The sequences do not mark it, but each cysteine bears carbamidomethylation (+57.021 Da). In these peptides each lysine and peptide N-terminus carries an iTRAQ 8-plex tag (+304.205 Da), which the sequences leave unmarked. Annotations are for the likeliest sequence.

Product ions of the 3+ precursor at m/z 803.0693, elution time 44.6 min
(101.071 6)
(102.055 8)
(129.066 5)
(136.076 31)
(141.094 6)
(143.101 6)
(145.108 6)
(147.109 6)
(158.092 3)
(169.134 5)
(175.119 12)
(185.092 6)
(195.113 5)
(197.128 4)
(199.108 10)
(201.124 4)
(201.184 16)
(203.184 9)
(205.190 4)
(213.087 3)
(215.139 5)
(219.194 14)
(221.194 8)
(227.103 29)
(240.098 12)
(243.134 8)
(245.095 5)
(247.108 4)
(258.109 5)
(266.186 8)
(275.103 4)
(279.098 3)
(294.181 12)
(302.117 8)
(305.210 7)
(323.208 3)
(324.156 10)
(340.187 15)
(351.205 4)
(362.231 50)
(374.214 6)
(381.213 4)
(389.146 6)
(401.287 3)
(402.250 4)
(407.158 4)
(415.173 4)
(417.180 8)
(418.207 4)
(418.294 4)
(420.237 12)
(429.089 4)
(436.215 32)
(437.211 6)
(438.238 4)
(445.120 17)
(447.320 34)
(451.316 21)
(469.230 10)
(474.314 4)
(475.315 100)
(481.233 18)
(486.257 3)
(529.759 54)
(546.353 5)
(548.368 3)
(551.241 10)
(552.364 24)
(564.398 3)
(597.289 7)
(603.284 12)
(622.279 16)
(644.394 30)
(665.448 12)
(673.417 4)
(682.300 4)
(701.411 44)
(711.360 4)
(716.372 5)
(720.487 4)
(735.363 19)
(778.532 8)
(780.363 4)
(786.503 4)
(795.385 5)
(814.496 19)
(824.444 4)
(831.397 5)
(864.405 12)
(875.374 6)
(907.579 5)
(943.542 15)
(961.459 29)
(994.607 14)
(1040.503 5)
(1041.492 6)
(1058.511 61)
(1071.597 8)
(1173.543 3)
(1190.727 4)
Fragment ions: {"b2": 475.315, "y10": 1058.511, "y10++": 529.759, "b1": 362.231, "b4": 701.411, "a2": 447.320, "y4": 436.215, "imm(Y)": 136.076, "y9": 961.459, "int(PE)": 227.103, "b5": 814.496, "y7": 735.363, "y9++": 481.233, "y6": 622.279, "int(IPE)": 340.187, "b6": 943.542, "y8": 864.405, "y1": 175.119, "int(EQ-H2O)": 240.098, "int(PELE)": 469.230, "y5": 551.241, "int(PPE)": 324.156, "int(PE-CO)": 199.108, "int(EL)": 243.134, "b7": 1071.597, "imm(E)": 102.055, "intact tag": 305.210, "int(PELEQ)": 597.289, "imm(Q)": 101.071, "y10-NH3": 1041.492, "int(DP-CO)": 185.092, "y4 isotope": 437.211, "int(PP)": 195.113, "y10-H2O": 1040.503, "int(EQ)": 258.109, "int(EL-CO)": 215.139, "a4": 673.417, "a5": 786.503, "int(QYD)": 407.158, "y4-H2O": 418.207, "int(YD)": 279.098, "y1-NH3": 158.092, "int(DP)": 213.087, "y11": 1173.543}
Rank 1: GIPELEQYDPPELADSSSR (confidence 99%)
Modifications: only the fixed ones
Formula: C97[13C]7H163N26[15N]O38
Mass error: +0.1 ppm
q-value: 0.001
From protein: N-terminal kinase-like protein (Scyl1, Q5M9F8)
Location: 177-195
Neutral mass: 2406.186 Da
Residues whose order the peaks leave open: P3-E4

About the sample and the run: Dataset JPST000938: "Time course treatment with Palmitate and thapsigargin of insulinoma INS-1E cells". The sample comes from Rattus rattus. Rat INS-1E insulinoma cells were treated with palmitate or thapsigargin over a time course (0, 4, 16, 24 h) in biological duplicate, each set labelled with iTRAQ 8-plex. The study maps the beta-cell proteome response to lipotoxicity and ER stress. Sample conditions: material: INS-1E insulinoma cells; strain: INS-1E. The protease used was trypsin. Instrument and fragmentation method: LTQ Orbitrap Velos, HCD.